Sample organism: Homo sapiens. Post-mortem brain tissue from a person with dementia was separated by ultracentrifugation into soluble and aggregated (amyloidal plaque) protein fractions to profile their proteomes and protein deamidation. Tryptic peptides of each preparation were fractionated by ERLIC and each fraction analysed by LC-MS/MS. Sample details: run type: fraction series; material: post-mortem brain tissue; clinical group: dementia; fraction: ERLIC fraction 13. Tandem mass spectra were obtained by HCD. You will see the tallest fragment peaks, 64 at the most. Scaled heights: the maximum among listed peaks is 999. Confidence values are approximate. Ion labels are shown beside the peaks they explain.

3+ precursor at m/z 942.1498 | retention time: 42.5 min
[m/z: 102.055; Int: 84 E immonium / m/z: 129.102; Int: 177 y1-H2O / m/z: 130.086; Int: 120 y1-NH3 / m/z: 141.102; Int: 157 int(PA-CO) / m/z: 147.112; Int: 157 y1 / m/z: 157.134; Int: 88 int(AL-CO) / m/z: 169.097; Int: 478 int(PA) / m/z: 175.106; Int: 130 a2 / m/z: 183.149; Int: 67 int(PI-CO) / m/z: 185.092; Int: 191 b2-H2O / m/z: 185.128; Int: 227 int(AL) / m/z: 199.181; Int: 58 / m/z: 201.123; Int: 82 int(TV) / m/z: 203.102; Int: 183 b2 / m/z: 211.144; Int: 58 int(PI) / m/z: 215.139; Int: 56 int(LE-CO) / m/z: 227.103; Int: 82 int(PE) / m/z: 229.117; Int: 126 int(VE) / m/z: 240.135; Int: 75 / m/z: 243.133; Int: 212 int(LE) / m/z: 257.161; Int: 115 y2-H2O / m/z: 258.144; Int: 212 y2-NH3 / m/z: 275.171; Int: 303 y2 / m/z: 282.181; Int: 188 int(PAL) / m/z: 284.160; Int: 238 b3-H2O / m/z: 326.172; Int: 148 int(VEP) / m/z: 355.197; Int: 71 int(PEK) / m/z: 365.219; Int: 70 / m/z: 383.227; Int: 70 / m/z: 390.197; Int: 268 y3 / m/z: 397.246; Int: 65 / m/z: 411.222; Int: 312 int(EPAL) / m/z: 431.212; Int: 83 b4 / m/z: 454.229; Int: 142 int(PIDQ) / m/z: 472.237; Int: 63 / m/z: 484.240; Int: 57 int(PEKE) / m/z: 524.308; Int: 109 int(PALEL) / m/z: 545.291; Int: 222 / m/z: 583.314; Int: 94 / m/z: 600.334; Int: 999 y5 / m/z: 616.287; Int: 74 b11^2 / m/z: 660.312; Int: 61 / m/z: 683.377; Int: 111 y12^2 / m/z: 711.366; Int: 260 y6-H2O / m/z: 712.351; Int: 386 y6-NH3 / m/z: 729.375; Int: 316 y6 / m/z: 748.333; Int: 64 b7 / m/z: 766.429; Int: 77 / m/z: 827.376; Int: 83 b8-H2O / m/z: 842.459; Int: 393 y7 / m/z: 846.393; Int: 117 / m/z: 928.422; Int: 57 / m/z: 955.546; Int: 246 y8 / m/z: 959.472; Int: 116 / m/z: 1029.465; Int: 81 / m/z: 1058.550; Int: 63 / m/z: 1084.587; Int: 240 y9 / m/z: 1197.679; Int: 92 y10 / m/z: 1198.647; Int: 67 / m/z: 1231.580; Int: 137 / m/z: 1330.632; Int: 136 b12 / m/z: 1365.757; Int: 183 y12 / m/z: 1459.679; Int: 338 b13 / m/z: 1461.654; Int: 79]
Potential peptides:
1) TTVETTDPEKEVEPALELLEPIDQK (prob. 0.99)
Modified residues: none | Chemical formula: C123H202N28O47 | Precursor mass error: -0.1 ppm | Share of listed intensity explained: 85%